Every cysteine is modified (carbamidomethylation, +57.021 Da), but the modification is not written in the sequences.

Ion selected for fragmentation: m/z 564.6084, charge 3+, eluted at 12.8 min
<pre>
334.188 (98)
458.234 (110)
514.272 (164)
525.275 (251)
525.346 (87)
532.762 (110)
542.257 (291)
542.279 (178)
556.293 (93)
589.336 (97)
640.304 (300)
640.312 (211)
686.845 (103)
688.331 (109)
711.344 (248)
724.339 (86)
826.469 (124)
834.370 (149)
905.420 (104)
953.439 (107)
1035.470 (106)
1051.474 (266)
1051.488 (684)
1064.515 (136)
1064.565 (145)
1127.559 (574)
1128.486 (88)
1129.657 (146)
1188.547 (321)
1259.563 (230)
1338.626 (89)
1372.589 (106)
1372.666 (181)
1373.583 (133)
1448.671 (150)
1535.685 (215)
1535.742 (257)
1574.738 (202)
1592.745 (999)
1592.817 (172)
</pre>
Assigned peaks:
  525.275 y5
  640.304 y6 +D
  711.344 y7 +A
  1051.474 y10 +PNE
  1188.547 y11 +H
  1259.563 y12 +A
  1372.666 y13 +I
  686.845 y13++
  1535.742 y14 +Y
  1592.745 y15 +G
  1574.738 y15-H2O
  1035.470 b10-NH3
Best match: VGYIAHPNEADGLHAQ
Estimated probability: 99%
Chemical formula: C74H110N22O24; Precursor error: -1.7 ppm; Share of listed intensity explained: 42%; Cleavages seen: 9 of 15

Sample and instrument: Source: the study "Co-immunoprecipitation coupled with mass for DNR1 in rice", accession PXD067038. The sample under study is from Oryza sativa. Anti-Flag co-immunoprecipitation from ZH11/pAct::DNR1-Flag rice extract, 3xFlag peptide elution, SDS-PAGE, in-gel trypsin digestion; nanoLC (UltiMate 3000) Q-Exactive HF-X DDA, Mascot search. Sample details: strain: Zhonghua 11; genotype: pAct::DNR1-Flag transgenic; treatment: anti-Flag co-immunoprecipitation of DNR1-Flag; extract: anti-Flag immunoprecipitate, gel band. Protease used: trypsin. Fragmentation: CID.